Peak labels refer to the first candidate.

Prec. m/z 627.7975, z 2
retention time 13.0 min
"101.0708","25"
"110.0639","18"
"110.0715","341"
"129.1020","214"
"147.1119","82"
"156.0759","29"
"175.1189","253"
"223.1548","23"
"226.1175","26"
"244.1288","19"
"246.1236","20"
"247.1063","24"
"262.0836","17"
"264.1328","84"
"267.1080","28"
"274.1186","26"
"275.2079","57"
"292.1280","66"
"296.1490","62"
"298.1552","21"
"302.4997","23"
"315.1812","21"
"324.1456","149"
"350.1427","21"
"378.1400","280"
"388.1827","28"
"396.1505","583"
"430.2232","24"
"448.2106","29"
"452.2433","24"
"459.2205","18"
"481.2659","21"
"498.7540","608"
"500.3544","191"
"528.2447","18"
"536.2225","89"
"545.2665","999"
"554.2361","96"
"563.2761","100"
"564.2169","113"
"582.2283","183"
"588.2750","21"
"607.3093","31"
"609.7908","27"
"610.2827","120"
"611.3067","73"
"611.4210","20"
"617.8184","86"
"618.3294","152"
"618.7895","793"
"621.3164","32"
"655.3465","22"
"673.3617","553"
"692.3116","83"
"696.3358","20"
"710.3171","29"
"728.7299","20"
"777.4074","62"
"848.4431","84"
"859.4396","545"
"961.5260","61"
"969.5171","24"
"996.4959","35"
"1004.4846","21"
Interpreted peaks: 175.1189 [y1] | 448.2106 [y4] | 545.2665 [y5] | 673.3617 [y6] | 859.4396 [y7] | 430.2232 [y7 2+] | 996.4959 [y8] | 498.7540 [y8 2+] | 563.2761 [y9 2+] | 396.1505 [b3] | 582.2283 [b4] | 710.3171 [b5] | 528.2447 [y5-NH3] | 264.1328 [y5-H2O 2+] | 655.3465 [y6-H2O] | 378.1400 [b3-H2O] | 564.2169 [b4-H2O] | 692.3116 [b5-H2O] | 554.2361 [a4] | 618.7895 [prec-H2O 2+] | 267.1080 [internal-EH] | 296.1490 [internal-HW-CO] | 315.1812 [internal-WK] | 324.1456 [internal-HW] | 110.0715 [immonium H]
First choice: EEHWKPSGER
Confidence: confident, 99%
Competing matches: none
Modified residues: none; Calculated monoisotopic mass: 1253.5789 Da; Share of listed intensity explained: 76%; Bonds covered: 7 of 9; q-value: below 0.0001; Observed mass: 1253.580 Da; Order taken from the database: S7-E9

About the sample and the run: This one is from Nasonia vitripennis. The digesting enzyme was trypsin. Note that the instrument was Q Exactive HF.